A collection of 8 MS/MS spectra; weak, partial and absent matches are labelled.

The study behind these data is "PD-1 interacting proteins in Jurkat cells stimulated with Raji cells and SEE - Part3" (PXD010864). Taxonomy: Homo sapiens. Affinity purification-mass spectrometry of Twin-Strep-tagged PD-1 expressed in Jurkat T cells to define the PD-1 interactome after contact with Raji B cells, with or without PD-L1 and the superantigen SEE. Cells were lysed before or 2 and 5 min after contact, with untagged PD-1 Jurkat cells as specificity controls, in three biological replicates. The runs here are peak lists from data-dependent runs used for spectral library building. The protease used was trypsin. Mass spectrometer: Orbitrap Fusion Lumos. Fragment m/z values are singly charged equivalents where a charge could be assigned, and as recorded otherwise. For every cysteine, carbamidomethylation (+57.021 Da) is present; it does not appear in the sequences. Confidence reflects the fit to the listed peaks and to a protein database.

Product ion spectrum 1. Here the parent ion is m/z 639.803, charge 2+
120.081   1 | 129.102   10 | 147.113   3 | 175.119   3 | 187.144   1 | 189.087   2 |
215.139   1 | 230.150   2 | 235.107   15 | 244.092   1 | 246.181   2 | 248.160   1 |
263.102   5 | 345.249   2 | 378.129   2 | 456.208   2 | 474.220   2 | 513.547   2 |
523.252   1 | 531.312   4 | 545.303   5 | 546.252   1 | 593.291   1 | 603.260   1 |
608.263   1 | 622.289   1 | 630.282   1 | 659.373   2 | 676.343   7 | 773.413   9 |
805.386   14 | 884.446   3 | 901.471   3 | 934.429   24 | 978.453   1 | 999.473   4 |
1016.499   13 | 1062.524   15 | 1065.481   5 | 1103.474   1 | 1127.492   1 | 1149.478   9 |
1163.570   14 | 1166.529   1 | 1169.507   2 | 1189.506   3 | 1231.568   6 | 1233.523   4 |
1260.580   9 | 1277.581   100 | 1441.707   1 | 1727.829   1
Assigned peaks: 175.12 [y1], 189.09 [a2], 456.21 [b4-H2O], 474.22 [b4], 523.25 [y9-NH3²⁺], 545.30 [y5], 603.26 [b5], 676.34 [y6], 805.39 [y7], 934.43 [y8], 1062.52 [y9], 1163.57 [y10]
Potential peptides:
* DTKEEMGELAR (99%)
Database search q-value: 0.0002 | Protein: Unconventional myosin-XVIIIa (MYO18A, Q92614) | Precursor neutral mass: 1277.591 Da
Another precursor seems to contribute: DFDQNQGEVVK (2+, m/z 639.80): 147.11 [y1], 246.18 [y2], 263.10 [b2], 345.25 [y3], 378.13 [b3], 531.31 [y5], 659.37 [y6], 773.41 [y7], 901.47 [y8], 1016.50 [y9]

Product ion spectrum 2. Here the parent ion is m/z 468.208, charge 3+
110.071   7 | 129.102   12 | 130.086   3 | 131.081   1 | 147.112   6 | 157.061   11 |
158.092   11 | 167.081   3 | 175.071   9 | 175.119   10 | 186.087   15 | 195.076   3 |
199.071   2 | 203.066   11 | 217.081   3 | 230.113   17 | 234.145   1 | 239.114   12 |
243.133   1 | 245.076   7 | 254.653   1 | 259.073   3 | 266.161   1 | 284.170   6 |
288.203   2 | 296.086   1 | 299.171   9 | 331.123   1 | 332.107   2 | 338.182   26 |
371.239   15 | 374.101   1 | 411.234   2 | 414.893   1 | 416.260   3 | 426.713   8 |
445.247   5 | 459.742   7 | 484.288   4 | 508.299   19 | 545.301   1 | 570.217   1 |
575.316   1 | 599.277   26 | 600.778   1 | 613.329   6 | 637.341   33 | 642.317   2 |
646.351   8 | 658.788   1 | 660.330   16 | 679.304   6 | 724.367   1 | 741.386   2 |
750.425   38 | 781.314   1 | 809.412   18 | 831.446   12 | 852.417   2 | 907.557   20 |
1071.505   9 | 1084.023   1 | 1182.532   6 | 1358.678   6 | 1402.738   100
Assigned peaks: 110.07 [H immonium], 129.10 [y1-H2O], 130.09 [y1-NH3], 147.11 [y1], 175.07 [a2], 203.07 [b2], 266.16 [y2-H2O], 284.17 [y2], 332.11 [b3], 426.71 [y7-NH3²⁺], 484.29 [y4], 600.78 [y10²⁺], 613.33 [y5], 724.37 [y6-NH3], 741.39 [y6], 852.42 [y7-NH3], 1071.51 [y9], 1182.53 [y10-H2O]
Potential peptides:
* SDESDQQESLHK (90%)
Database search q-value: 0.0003 | Protein: Translation initiation factor eIF2B subunit beta (EIF2B2, P49770) | Precursor neutral mass: 1401.602 Da

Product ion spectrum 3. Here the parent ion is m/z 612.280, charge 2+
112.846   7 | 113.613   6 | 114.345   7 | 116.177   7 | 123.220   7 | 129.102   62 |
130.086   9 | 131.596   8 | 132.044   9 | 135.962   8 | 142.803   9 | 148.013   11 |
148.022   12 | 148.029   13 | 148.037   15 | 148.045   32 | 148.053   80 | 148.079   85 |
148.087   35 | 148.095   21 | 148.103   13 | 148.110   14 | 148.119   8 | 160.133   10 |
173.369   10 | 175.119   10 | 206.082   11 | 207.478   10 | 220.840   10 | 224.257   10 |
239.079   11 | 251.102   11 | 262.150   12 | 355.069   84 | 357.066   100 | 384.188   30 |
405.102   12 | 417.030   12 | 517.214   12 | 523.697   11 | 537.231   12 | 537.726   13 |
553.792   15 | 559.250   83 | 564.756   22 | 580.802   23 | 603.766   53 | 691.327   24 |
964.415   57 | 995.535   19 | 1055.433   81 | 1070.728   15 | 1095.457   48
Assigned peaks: 175.12 [y1], 262.15 [y2], 603.77 [p-NH3²⁺], 964.42 [y8], 1095.46 [y9]
Potential peptides:
* KMENCLGESR (90%)
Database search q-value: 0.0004 | Protein: LIM domain and actin-binding protein 1 (LIMA1, Q9UHB6) | Precursor neutral mass: 1222.545 Da

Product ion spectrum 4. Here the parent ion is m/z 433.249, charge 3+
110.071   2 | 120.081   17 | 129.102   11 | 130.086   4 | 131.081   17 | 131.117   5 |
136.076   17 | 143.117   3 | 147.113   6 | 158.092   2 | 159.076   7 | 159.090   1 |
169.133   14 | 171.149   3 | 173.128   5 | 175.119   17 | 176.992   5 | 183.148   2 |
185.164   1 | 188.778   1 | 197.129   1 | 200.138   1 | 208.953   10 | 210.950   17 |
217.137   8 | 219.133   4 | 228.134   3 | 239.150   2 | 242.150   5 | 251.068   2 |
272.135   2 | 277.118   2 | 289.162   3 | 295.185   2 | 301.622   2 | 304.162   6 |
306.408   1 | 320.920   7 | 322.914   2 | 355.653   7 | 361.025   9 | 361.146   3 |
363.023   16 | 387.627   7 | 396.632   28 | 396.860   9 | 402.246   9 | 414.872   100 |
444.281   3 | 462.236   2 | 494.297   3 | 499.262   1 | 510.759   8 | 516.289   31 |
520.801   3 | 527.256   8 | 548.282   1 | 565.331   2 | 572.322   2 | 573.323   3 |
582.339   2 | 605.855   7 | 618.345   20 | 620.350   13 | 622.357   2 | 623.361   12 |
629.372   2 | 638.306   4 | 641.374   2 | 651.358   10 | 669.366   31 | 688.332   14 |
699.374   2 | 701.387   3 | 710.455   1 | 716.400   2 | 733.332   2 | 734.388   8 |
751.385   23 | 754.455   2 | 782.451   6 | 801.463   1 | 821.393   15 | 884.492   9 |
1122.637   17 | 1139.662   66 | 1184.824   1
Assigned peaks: 131.08 [a2], 158.09 [y1-NH3], 159.08 [b2], 175.12 [y1], 272.14 [y2-NH3], 289.16 [y2], 402.25 [y3], 499.26 [y4-NH3], 516.29 [y4], 520.80 [y9²⁺], 582.34 [b6], 605.86 [y11²⁺], 629.37 [y5], 641.37 [a7], 651.36 [b7-H2O], 669.37 [b7], 699.37 [y6-NH3], 716.40 [y6], 754.46 [a8], 782.45 [b8], 884.49 [y8], 1122.64 [y10-NH3], 1139.66 [y10]
Potential peptides:
* SAVRPASLNLNR (99%)
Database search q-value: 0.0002 | Protein: Dedicator of cytokinesis protein 7 (DOCK7, Q96N67) | Precursor neutral mass: 1296.725 Da

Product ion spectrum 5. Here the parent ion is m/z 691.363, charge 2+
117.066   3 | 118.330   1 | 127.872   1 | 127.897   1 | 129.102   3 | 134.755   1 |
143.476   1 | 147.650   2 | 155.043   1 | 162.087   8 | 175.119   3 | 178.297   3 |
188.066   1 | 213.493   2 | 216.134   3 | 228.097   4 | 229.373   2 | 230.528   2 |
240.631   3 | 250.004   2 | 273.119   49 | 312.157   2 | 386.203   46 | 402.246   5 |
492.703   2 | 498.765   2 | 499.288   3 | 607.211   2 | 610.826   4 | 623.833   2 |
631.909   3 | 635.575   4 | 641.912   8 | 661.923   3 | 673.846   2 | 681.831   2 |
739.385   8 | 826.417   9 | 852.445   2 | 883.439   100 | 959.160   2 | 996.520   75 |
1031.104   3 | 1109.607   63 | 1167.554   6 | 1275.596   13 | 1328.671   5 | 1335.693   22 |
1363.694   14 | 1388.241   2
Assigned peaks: 129.10 [y1-H2O], 216.13 [y2-H2O], 386.20 [b3], 498.77 [y9²⁺], 499.29 [b4], 883.44 [y8], 996.52 [y9]
Potential peptides:
* KEQLDSGHRPSK (60%)
Precursor neutral mass: 1380.711 Da

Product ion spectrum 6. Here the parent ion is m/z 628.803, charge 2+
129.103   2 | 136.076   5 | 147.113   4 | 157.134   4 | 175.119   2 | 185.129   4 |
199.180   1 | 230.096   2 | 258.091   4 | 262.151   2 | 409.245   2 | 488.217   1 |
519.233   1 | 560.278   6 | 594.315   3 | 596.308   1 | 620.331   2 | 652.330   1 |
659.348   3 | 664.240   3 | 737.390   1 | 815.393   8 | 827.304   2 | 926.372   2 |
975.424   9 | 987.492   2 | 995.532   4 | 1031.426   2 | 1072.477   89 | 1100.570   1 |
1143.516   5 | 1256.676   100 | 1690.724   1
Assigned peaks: 129.10 [y1-H2O], 136.08 [Y immonium], 147.11 [y1], 157.13 [a2], 185.13 [b2], 230.10 [internal PC-CO], 258.09 [internal PC], 409.25 [y3], 488.22 [y7²⁺], 652.33 [y5], 664.24 [internal PCYQD], 815.39 [y6], 827.30 [internal PCYQDY], 975.42 [y7], 1072.48 [y8], 1143.52 [y9]
Potential peptides:
* IAPCYQDYVK (99%)
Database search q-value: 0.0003 | Protein: Integrin alpha-4 (ITGA4, P13612) | Precursor neutral mass: 1255.591 Da

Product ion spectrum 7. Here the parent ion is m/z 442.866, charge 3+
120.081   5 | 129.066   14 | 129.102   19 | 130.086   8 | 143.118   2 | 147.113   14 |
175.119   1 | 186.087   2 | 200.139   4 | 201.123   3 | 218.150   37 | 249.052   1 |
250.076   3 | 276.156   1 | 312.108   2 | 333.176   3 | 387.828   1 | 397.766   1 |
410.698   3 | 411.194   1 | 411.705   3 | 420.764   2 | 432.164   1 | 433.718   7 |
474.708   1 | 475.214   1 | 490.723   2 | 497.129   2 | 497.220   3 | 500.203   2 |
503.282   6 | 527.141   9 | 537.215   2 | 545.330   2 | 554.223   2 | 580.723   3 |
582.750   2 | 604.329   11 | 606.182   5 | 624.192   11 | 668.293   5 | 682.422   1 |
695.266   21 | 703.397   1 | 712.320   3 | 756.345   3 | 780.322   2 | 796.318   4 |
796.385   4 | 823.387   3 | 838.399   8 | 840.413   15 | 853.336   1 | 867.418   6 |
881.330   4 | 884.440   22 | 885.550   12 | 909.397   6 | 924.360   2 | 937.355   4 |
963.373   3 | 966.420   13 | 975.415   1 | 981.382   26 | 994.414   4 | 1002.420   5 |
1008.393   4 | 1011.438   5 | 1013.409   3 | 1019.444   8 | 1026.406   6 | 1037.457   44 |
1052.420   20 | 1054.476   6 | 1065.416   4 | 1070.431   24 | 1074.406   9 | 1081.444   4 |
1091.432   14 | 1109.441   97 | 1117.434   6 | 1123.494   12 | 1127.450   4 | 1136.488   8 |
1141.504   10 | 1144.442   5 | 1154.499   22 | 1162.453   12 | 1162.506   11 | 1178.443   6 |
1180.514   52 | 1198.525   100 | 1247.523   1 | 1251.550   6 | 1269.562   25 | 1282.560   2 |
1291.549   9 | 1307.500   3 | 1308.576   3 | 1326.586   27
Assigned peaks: 129.10 [y1-H2O], 130.09 [y1-NH3], 147.11 [y1], 200.14 [y2-H2O], 201.12 [y2-NH3], 218.15 [y2], 333.18 [y3], 966.42 [a10], 981.38 [y10-NH3], 994.41 [b10], 1081.44 [a11], 1091.43 [b11-H2O], 1109.44 [b11], 1180.51 [y12-H2O], 1198.53 [y12], 1326.59 [p]
Potential peptides:
* QLSM(ox)SSADSADAK (70%)
Precursor neutral mass: 1325.576 Da

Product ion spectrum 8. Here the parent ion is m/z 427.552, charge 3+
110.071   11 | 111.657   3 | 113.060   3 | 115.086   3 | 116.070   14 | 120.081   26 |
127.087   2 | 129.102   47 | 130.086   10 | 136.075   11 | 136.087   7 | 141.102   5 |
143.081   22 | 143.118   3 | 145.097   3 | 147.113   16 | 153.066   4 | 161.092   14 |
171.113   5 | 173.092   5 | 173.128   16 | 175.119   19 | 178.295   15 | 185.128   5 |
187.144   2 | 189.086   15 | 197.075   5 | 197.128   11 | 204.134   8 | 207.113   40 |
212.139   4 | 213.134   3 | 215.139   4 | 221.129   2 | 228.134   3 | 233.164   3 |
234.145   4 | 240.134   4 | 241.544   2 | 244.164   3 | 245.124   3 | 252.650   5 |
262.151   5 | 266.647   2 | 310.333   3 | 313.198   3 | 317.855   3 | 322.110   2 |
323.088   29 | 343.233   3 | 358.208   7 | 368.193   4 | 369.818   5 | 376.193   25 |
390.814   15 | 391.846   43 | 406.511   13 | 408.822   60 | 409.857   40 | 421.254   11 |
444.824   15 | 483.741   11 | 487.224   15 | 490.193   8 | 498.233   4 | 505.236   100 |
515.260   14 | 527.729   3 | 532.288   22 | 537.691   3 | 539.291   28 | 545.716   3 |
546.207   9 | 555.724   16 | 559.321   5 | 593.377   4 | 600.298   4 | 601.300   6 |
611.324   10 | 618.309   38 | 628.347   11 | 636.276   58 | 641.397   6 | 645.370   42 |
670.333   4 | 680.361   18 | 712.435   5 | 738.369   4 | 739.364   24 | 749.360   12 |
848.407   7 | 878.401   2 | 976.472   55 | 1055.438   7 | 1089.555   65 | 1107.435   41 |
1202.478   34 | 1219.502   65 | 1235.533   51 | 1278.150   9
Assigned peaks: 120.08 [b2-H2O²⁺], 175.12 [y1], 240.13 [b2-NH3], 245.12 [y2-NH3], 262.15 [y2], 266.65 [b4²⁺], 376.19 [y3], 487.22 [y4-H2O], 505.24 [y4], 515.26 [b4-NH3], 532.29 [b4], 628.35 [b5-NH3], 636.28 [y5], 645.37 [b5], 749.36 [y6]
Potential peptides:
* KQFQLMENSR (99%)
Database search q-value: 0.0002 | Protein: PALM2-AKAP2 fusion protein (PALM2AKAP2, Q9Y2D5) | Precursor neutral mass: 1279.634 Da